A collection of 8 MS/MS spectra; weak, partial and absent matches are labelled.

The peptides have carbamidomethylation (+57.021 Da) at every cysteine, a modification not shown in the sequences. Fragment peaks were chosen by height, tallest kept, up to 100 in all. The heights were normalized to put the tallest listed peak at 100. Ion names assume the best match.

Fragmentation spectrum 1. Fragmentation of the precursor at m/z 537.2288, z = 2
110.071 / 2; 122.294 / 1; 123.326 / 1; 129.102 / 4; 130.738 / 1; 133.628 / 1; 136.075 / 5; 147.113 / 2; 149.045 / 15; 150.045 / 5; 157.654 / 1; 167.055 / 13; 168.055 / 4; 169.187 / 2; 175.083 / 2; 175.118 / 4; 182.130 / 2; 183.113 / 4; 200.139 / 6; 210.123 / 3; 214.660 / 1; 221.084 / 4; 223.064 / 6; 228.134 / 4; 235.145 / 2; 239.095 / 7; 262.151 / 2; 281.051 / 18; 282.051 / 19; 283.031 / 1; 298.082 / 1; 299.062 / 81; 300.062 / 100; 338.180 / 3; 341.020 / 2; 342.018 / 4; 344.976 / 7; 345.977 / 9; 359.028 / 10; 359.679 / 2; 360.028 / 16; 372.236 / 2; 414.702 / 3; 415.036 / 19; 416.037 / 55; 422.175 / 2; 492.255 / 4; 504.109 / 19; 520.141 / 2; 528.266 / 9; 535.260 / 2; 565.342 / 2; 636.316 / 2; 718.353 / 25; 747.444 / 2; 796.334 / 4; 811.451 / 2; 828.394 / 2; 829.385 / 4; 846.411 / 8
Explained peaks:
m/z 136.075: immonium Y
m/z 175.118: y1
m/z 262.151: y2
m/z 422.175: y3
m/z 535.260: y4
m/z 636.316: y5
m/z 796.334: y6
Leading candidate: YNCTLCSR (90%)

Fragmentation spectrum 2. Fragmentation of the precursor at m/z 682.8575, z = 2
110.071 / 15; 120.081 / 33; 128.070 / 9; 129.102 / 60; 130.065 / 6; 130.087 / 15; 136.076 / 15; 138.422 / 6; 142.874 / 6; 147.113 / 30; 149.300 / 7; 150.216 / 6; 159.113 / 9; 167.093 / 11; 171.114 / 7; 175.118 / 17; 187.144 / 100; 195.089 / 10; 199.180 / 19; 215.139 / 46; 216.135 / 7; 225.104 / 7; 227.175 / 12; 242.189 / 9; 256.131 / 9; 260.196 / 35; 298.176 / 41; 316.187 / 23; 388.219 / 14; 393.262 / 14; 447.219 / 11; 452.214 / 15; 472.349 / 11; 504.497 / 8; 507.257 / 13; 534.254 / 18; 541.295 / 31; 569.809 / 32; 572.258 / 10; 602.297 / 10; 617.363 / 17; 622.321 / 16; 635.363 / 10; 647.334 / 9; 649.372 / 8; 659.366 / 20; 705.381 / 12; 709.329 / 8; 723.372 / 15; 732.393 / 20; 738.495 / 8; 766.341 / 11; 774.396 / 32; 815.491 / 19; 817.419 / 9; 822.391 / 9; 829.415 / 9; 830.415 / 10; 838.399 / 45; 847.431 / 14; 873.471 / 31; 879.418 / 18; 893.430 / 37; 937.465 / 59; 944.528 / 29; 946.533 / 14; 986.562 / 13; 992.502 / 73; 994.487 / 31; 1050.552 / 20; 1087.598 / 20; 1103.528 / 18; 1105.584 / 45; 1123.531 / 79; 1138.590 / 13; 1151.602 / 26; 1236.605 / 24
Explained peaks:
m/z 120.081: immonium F
m/z 175.118: y1
m/z 242.189: b2
m/z 617.363: y5
m/z 732.393: y6
m/z 829.415: y7-H2O
m/z 830.415: y7-H2O M+1
m/z 847.431: y7
m/z 994.487: y8
m/z 1123.531: y9
m/z 1236.605: y10
Leading candidate: KIEFDDLEVTR (99%)

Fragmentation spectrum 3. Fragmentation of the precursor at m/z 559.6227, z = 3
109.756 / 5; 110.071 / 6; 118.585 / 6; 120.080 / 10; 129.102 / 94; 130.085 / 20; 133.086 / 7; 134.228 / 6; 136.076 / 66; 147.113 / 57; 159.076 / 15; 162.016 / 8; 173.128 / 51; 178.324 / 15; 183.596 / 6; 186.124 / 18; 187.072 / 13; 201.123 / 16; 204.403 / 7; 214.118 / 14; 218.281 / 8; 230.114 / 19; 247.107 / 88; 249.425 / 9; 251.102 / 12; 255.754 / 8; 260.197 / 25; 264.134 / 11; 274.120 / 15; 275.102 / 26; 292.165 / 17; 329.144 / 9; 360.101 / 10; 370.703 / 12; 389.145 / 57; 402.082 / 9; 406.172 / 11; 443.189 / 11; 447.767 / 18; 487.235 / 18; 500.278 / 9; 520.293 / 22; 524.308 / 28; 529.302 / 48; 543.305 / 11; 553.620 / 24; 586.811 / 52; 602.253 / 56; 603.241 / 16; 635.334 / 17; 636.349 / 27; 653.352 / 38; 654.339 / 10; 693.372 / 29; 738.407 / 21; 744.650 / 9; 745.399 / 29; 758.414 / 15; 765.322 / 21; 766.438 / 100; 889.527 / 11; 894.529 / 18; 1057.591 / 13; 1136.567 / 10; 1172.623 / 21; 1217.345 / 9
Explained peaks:
m/z 129.102: y1-H2O
m/z 130.085: y1-NH3
m/z 136.076: immonium Y
m/z 147.113: y1
m/z 186.124: NV-CO internal
m/z 214.118: NV internal
m/z 260.197: y2
m/z 264.134: a2
m/z 274.120: b2-H2O
m/z 275.102: b2-NH3
m/z 292.165: YK internal
m/z 329.144: NVD internal
m/z 389.145: b3-NH3
m/z 406.172: b3
m/z 447.767: y7^2
m/z 487.235: b4-H2O
m/z 520.293: y8-H2O^2
m/z 524.308: y4
m/z 529.302: y8^2
m/z 553.620: precursor-H2O^3
m/z 586.811: y9^2
m/z 602.253: b5-H2O
m/z 603.241: b5-NH3
m/z 635.334: y5-H2O
m/z 636.349: y10^2
m/z 653.352: y5
m/z 693.372: y11^2
m/z 765.322: b6-H2O
m/z 766.438: y6
m/z 894.529: y7
m/z 1057.591: y8
m/z 1172.623: y9
Leading candidate: QYNVDYKLETYLK (99%)

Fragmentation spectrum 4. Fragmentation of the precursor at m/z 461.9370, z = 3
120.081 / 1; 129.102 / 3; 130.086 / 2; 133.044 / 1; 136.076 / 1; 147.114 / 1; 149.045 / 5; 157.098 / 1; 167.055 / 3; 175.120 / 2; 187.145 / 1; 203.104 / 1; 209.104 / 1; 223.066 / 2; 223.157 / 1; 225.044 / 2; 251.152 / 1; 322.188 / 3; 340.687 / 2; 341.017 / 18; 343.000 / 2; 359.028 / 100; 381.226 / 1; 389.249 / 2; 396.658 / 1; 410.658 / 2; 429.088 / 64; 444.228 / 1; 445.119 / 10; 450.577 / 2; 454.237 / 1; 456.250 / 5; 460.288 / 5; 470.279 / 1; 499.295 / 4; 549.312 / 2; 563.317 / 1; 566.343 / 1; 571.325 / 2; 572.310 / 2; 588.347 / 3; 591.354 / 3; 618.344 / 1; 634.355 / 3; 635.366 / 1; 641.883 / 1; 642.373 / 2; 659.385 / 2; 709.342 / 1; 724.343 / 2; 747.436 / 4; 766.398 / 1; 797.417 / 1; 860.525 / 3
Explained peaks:
m/z 129.102: y1-H2O
m/z 130.086: y1-NH3
m/z 147.114: y1
m/z 203.104: b2
m/z 499.295: y9^2
m/z 563.317: y5
m/z 591.354: y11^2
m/z 634.355: y6
m/z 641.883: y12^2
m/z 747.436: y7
m/z 860.525: y8
Leading candidate: TTLAHIIASNSKK (90%)

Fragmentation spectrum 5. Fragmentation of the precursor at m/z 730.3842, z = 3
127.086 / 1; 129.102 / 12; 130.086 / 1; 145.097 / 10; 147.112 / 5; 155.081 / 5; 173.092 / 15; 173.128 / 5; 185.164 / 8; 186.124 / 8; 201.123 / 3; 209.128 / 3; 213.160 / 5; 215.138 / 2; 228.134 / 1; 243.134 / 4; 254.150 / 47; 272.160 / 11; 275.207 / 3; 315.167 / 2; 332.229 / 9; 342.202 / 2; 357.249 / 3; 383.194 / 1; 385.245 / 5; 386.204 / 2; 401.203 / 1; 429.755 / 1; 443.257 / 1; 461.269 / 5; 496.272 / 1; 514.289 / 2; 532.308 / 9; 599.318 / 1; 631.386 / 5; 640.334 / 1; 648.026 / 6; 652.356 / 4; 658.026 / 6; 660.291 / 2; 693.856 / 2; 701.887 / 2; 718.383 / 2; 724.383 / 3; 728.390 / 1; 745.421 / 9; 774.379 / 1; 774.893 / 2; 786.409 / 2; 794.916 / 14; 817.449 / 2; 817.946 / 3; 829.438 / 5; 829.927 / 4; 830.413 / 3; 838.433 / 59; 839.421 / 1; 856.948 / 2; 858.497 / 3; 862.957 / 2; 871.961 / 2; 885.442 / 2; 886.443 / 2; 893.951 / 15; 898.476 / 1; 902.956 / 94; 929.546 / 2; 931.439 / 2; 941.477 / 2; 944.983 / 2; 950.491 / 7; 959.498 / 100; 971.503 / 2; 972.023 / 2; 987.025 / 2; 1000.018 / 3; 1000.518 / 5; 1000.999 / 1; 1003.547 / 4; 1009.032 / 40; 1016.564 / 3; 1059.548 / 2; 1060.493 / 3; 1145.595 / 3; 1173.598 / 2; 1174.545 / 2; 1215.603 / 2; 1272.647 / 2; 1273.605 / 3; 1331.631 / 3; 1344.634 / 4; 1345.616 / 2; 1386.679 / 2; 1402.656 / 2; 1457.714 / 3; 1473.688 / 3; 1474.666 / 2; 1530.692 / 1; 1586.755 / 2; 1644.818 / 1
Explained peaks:
m/z 129.102: y1-H2O
m/z 130.086: y1-NH3
m/z 145.097: a2
m/z 147.112: y1
m/z 155.081: b2-H2O
m/z 173.092: b2
m/z 173.128: TV-CO internal
m/z 185.164: VL-CO internal
m/z 186.124: GK internal
m/z 201.123: TV internal
m/z 213.160: VL internal
m/z 215.138: LE-CO internal
m/z 228.134: IN internal
m/z 243.134: LE internal
m/z 254.150: b3-H2O
m/z 272.160: b3
m/z 275.207: y2
m/z 315.167: EGK internal
m/z 332.229: y3
m/z 342.202: VLE internal
m/z 357.249: a4
m/z 385.245: b4
m/z 386.204: SAIN internal
m/z 401.203: ESAI internal
m/z 429.755: y8^2
m/z 443.257: y4-H2O
m/z 461.269: y4
m/z 496.272: b5-H2O
m/z 514.289: b5
m/z 532.308: y5
m/z 631.386: y6
m/z 701.887: y13^2
m/z 724.383: precursor-H2O^3
m/z 728.390: y7-NH3
m/z 745.421: y7
m/z 786.409: y15-NH3^2
m/z 794.916: y15^2
m/z 829.927: y16-NH3^2
m/z 838.433: y16^2
m/z 858.497: y8
m/z 893.951: y17-H2O^2
m/z 902.956: y17^2
m/z 929.546: y9
m/z 950.491: y18-H2O^2
m/z 959.498: y18^2
m/z 1000.018: y19-H2O^2
m/z 1000.518: y19-NH3^2
m/z 1009.032: y19^2
m/z 1016.564: y10
m/z 1059.548: y20^2
m/z 1331.631: b13
Leading candidate: ATVLESEGTRESAINVAEGKK (99%)

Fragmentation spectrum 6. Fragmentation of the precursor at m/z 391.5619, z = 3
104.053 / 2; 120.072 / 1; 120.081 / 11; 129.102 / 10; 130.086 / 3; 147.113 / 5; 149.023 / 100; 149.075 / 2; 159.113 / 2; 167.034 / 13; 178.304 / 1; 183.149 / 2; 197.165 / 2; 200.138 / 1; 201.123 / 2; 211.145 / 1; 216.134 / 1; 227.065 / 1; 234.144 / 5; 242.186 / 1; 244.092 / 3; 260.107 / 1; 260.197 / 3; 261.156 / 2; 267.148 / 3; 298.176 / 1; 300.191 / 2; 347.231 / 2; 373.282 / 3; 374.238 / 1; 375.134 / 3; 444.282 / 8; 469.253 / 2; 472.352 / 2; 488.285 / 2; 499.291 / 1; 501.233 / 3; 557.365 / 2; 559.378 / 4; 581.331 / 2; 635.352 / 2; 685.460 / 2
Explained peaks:
m/z 104.053: immonium M
m/z 129.102: y1-H2O
m/z 130.086: y1-NH3
m/z 147.113: y1
m/z 216.134: y2-H2O
m/z 234.144: y2
m/z 260.107: b2
m/z 347.231: y3
m/z 375.134: b3
m/z 444.282: y4
m/z 557.365: y5
m/z 685.460: y6
Leading candidate: MQDIKLPLSK (99%)

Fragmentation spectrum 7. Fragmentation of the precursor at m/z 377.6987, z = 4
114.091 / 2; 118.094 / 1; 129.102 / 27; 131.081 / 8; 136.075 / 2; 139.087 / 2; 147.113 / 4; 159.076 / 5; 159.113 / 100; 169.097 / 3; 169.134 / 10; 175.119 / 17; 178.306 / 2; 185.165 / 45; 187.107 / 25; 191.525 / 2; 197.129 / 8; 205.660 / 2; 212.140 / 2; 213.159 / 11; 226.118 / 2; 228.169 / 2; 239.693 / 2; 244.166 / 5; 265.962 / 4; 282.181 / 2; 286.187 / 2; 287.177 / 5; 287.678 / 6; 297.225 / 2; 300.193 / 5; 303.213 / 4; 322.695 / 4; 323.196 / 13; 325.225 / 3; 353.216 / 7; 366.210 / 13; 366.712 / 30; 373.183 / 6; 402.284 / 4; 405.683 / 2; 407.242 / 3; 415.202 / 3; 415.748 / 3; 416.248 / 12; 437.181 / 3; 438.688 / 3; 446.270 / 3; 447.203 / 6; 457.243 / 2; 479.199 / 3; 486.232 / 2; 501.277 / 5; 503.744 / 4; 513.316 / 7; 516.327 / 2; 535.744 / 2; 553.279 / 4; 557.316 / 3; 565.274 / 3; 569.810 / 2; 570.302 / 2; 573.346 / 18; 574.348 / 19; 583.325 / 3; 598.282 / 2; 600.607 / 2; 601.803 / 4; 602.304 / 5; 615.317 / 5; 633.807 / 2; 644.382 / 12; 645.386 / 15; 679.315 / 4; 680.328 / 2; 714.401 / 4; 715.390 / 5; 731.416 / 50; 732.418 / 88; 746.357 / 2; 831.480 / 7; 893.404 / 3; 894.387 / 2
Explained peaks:
m/z 175.119: y1
m/z 373.183: y3-CH4SO
m/z 405.683: y6^2
m/z 437.181: y3
m/z 447.203: y7-CH4SO^2
m/z 479.199: y7^2
m/z 501.277: y4-CH4SO
m/z 503.744: y8-CH4SO^2
m/z 535.744: y8^2
m/z 565.274: y4
m/z 601.803: y10-CH4SO^2
m/z 602.304: y10-CH4SO^2 M+1
m/z 615.317: y5-CH4SO
m/z 633.807: y10^2
m/z 679.315: y5
m/z 746.357: y6-CH4SO
Leading candidate: IKPVLM[+15.9949]MNKM[+15.9949]DR (80%); or IKPVLMM[+15.9949]NKM[+15.9949]DR (10%)

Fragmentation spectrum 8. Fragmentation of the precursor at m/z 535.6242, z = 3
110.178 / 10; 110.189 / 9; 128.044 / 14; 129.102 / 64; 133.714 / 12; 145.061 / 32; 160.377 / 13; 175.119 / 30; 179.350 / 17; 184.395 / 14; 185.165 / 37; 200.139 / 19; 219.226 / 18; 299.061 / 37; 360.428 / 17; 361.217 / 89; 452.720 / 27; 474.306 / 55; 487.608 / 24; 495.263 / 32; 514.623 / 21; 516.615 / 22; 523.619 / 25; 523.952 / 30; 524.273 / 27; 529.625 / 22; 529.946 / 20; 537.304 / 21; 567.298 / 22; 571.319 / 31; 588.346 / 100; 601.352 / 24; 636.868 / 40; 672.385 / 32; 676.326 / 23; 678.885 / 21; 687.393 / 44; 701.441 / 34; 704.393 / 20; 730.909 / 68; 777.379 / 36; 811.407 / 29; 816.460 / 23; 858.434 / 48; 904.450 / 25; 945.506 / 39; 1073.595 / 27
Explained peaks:
m/z 145.061: b2
m/z 175.119: y1
m/z 200.139: AK internal
m/z 361.217: y3
m/z 452.720: b9^2
m/z 474.306: y4
m/z 487.608: y13^3
m/z 516.615: y14^3
m/z 529.625: precursor-H2O^3
m/z 529.946: precursor-NH3^3
m/z 537.304: y9^2
m/z 571.319: y5-NH3
m/z 588.346: y5
m/z 601.352: y10^2
m/z 636.868: y11^2
m/z 678.885: y12-NH3^2
m/z 687.393: y12^2
m/z 701.441: y6
m/z 730.909: y13^2
m/z 816.460: y7
m/z 904.450: b9
m/z 945.506: y8
m/z 1073.595: y9
Leading candidate: GSSTAKKEDINLSVR (99%)

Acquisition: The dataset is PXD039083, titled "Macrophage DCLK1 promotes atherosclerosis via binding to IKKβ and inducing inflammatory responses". The sample was sourced from Homo sapiens. Sample details: strain: HEK293T; material: cell lysate immunoprecipitate; genotype: Flag-DCLK1 overexpression; extract: co-immunoprecipitation. Enzyme used for proteolysis: trypsin. Instrument and fragmentation method: Q Exactive Plus, HCD.